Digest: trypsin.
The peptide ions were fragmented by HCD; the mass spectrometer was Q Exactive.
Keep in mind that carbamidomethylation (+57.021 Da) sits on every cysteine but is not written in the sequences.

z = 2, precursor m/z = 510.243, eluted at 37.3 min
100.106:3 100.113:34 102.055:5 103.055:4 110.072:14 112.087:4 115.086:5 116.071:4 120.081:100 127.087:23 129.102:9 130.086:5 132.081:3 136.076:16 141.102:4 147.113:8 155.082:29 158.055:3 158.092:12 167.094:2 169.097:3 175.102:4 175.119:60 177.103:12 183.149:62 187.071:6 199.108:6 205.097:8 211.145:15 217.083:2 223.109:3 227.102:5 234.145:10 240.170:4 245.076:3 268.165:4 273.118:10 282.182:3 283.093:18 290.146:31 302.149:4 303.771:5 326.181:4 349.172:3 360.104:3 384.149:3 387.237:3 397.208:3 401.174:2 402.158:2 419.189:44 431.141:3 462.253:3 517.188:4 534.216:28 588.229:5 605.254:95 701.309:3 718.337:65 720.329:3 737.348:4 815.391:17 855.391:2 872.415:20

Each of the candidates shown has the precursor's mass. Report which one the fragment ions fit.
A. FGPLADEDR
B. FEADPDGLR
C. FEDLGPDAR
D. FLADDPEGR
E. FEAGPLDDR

Option: A; peptide: FGPLADEDR. Compare the matched b and y ions: 10 for A, 2 for B, 2 for C, 2 for D and 3 for E.

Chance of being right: 99%
Assigned peaks: Imm-E = 102.06, Imm-R-NH3 = 112.09, Imm-F = 120.08, int GP-CO = 127.09, int GP = 155.08, y1-NH3 = 158.09, y1 = 175.12, a2 = 177.10, int PL-CO = 183.15, int AD = 187.07, b2 = 205.10, int PL = 211.15, int DE-CO = 217.08, int DE = 245.08, int GPL = 268.17, y2-NH3 = 273.12, int PLA = 282.18, y2 = 290.15, b3 = 302.15, int DED = 360.10, int PLAD = 397.21, y3-H2O = 401.17, y3-NH3 = 402.16, y3 = 419.19, int ADED = 431.14, y4-NH3 = 517.19, y4 = 534.22, y5-NH3 = 588.23, y5 = 605.25, y6-NH3 = 701.31, y6 = 718.34, y7 = 815.39, y8-NH3 = 855.39, y8 = 872.42